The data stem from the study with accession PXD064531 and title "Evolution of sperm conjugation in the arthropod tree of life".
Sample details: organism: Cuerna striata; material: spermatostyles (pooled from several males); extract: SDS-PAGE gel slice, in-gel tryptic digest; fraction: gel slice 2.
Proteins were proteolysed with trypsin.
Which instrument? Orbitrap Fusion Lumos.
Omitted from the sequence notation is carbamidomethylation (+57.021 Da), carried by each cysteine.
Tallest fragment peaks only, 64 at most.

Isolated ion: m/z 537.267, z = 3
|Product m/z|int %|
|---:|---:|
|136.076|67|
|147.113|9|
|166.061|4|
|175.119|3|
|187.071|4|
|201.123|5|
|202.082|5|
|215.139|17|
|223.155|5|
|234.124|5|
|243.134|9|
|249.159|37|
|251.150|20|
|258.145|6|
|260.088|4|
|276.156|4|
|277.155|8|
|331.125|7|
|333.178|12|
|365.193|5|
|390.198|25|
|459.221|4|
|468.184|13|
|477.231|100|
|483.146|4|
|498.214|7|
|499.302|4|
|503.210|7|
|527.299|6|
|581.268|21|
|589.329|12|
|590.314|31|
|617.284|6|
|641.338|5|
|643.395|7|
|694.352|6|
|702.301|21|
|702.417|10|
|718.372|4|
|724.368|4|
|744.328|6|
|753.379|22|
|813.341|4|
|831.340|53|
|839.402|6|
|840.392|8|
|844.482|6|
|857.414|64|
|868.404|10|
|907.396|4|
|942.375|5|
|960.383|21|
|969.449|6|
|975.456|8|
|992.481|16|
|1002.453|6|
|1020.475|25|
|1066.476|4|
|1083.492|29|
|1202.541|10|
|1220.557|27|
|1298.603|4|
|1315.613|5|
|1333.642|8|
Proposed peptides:
1. YILHNTDYISGGEK: very high
Elemental formula: C72H108N18O24
Calculated mass: 1608.7784 Da
Matched intensity: 70%
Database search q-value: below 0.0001
Fragment annotation: 136.076 = imm Y, 147.113 = y1, 187.071 = internal GE, 201.123 = internal IS, 202.082 = internal SGG, 223.155 = internal LH-28, 249.159 = a2, 251.150 = internal LH, 258.145 = y2-18, 276.156 = y2, 277.155 = b2, 331.125 = internal NTD, 333.178 = y3, 365.193 = internal LHN, 390.198 = y4, 459.221 = y5-18, 468.184 = internal HNTD, 477.231 = y5, 499.302 = a4, 527.299 = b4, 590.314 = y6, 641.338 = b5, 724.368 = b6-18, 753.379 = y7, 839.402 = b7-18, 840.392 = b7-17, 857.414 = b7, 868.404 = y8, 969.449 = y9, 992.481 = a8, 1020.475 = b8, 1066.476 = y10-17, 1083.492 = y10, 1202.541 = y11-18, 1220.557 = y11, 1315.613 = y12-18, 1333.642 = y12